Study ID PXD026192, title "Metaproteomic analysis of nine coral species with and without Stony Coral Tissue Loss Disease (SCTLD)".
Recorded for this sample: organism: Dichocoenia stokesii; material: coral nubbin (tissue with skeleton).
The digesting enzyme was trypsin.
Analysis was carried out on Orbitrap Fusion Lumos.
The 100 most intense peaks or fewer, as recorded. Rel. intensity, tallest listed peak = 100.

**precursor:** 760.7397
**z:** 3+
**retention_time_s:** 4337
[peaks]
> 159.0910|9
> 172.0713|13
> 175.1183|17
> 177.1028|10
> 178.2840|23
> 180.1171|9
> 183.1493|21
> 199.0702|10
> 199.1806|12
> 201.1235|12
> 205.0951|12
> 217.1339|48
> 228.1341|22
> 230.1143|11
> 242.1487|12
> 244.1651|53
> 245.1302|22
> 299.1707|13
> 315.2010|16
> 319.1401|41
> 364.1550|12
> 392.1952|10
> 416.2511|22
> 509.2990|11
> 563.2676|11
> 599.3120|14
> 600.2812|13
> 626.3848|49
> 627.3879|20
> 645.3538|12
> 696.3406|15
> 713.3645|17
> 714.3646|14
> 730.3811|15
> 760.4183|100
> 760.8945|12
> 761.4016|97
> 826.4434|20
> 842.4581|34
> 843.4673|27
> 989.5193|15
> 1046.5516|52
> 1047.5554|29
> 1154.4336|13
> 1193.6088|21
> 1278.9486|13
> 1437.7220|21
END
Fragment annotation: 244.17: y(2), 315.20: y(3), 416.25: y(4), 626.38: y(6), 842.46: y(8), 989.52: y(9), 1046.55: y(10), 1193.61: y(11), 1437.72: y(13), 172.07: b(2), 319.14: b(3), 730.38: b(7), 713.36: b(7)-NH3, 826.44: b(8)-NH3, 177.10: internal-GF-CO, 205.10: internal-GF, 228.13: internal-IN, 299.17: internal-NLA, 392.20: internal-PFF, 627.39: y(6) isotope, 714.36: b(7)-NH3 isotope, 843.47: y(8) isotope, 1047.56: y(10) isotope
ID: NGFINLALPFFGFSEPITAPK
How sure: very strong
Next best: n/a
Mods: none | Mass error: -0.8 ppm | Share of listed intensity explained: 51% | Bonds covered: 12 of 20 | Measured neutral mass: 2279.197 Da | Stretches of unproven order: N1-G2, I4-A7, P9-F10, S14-E15, P16-I17, P20-K21